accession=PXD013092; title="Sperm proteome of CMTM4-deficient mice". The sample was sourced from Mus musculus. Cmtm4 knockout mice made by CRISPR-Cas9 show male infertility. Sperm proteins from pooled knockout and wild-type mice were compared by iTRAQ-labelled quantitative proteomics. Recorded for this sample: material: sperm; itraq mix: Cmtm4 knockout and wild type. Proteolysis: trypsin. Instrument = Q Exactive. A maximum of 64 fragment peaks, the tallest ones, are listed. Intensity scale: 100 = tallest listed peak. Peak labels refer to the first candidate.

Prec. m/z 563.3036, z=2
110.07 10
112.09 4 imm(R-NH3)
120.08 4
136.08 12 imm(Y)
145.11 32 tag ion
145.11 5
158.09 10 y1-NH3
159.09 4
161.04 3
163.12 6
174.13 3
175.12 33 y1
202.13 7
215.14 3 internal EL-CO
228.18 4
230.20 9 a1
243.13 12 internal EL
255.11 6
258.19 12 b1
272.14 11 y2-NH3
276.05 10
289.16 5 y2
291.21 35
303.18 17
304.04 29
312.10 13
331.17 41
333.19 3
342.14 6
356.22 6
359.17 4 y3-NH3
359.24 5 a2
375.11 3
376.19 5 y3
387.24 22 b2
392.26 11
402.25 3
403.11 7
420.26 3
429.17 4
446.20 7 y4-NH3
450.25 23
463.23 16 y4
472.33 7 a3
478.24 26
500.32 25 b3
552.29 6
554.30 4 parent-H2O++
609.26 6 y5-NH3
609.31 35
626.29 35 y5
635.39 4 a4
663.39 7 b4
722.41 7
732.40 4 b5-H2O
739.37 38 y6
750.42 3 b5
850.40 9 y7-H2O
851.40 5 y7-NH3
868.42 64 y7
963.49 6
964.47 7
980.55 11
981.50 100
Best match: (+144.10)-LELYSSNR
Certainty: 99%
Modified residues: an iTRAQ 4-plex tag on the N-terminus; Elemental formula: C46[13C]3H80N13[15N]O16; Calculated mass: 1124.5948 Da; Error: -1.9 ppm; Explained intensity: 47%; Residues whose order the peaks leave open: none